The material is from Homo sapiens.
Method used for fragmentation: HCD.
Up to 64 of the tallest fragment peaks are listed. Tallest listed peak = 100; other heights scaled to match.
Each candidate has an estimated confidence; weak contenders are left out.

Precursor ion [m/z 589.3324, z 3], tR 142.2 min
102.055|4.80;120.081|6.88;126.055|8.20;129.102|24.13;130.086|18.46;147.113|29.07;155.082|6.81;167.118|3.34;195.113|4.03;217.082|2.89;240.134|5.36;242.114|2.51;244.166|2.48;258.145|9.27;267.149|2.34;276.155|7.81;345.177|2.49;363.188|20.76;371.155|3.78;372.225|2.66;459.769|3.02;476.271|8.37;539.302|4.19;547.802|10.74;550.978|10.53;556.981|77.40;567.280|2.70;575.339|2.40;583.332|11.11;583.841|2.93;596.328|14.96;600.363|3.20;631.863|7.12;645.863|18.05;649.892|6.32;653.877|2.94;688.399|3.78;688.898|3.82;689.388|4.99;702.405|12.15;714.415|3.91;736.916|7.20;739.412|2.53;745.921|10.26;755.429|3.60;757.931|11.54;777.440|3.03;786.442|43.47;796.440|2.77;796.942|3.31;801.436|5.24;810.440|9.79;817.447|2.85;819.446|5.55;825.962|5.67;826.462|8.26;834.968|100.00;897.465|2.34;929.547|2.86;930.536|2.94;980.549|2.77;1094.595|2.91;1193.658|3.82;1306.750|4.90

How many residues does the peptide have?
It has 16 residues.

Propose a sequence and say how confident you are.
PPGSEVLRIQNVLSEK
ID confidence: confident, 99%

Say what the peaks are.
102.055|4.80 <immonium E>;120.081|6.88 <?>;126.055|8.20 <?>;129.102|24.13 <y(1)-H2O>;130.086|18.46 <y(1)-NH3>;147.113|29.07 <y(1)>;155.082|6.81 <internal PG>;167.118|3.34 <a(2)>;195.113|4.03 <b(2)>;217.082|2.89 <internal SE>;240.134|5.36 <?>;242.114|2.51 <internal PGS>;244.166|2.48 <?>;258.145|9.27 <y(2)-H2O>;267.149|2.34 <?>;276.155|7.81 <y(2)>;345.177|2.49 <y(3)-H2O>;363.188|20.76 <y(3)>;371.155|3.78 <internal PGSE>;372.225|2.66 <?>;459.769|3.02 <?>;476.271|8.37 <y(4)>;539.302|4.19 <b(10)++>;547.802|10.74 <?>;550.978|10.53 <?>;556.981|77.40 <y(15)+++>;567.280|2.70 <b(6)>;575.339|2.40 <y(5)>;583.332|11.11 <p-H2O+++>;583.841|2.93 <?>;596.328|14.96 <b(11)++>;600.363|3.20 <y(10)++>;631.863|7.12 <?>;645.863|18.05 <b(12)++>;649.892|6.32 <y(11)++>;653.877|2.94 <?>;688.399|3.78 <?>;688.898|3.82 <?>;689.388|4.99 <y(6)>;702.405|12.15 <b(13)++>;714.415|3.91 <y(12)++>;736.916|7.20 <b(14)-H2O++>;739.412|2.53 <?>;745.921|10.26 <b(14)++>;755.429|3.60 <?>;757.931|11.54 <y(13)++>;777.440|3.03 <y(14)-H2O++>;786.442|43.47 <y(14)++>;796.440|2.77 <?>;796.942|3.31 <?>;801.436|5.24 <b(15)-H2O++>;810.440|9.79 <b(15)++>;817.447|2.85 <y(7)>;819.446|5.55 <?>;825.962|5.67 <y(15)-H2O++>;826.462|8.26 <y(15)-NH3++>;834.968|100.00 <y(15)++>;897.465|2.34 <?>;929.547|2.86 <?>;930.536|2.94 <?>;980.549|2.77 <?>;1094.595|2.91 <?>;1193.658|3.82 <?>;1306.750|4.90 <?>